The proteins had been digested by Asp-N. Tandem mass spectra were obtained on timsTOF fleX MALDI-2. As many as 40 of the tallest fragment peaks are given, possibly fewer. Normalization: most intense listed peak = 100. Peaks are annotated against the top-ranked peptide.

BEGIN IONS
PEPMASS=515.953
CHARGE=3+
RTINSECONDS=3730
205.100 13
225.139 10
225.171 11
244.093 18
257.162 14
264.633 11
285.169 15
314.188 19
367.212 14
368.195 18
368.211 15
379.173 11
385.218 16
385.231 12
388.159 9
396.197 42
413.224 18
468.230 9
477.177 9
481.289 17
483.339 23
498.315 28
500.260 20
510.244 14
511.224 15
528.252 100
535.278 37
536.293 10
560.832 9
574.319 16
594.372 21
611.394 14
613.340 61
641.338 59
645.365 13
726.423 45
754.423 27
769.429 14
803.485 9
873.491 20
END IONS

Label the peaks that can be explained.
y5 574.32, y6 +A 645.37, b2 +DQ 244.09, b4 +QR 528.25, b4 2+ 264.63, b5 +L 641.34, b6 +I 754.42, b4-H2O 510.24, b4-NH3 511.22, a4 500.26, a5 613.34, a6 726.42, int(AGK) 257.16, int(AGKQ) 385.22, int(QQR) 413.22

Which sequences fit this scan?
#1 DQQRLIFAGKQLE [99%]

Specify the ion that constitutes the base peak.
The identity of the m/z 528.252 peak is b4: the first 4 residues (DQQR), charge 1+.

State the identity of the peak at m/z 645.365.
The peak at m/z 645.365 is the ion y6, which here means the last 6 residues (AGKQLE), charge 1+.

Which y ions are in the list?
y5 and y6.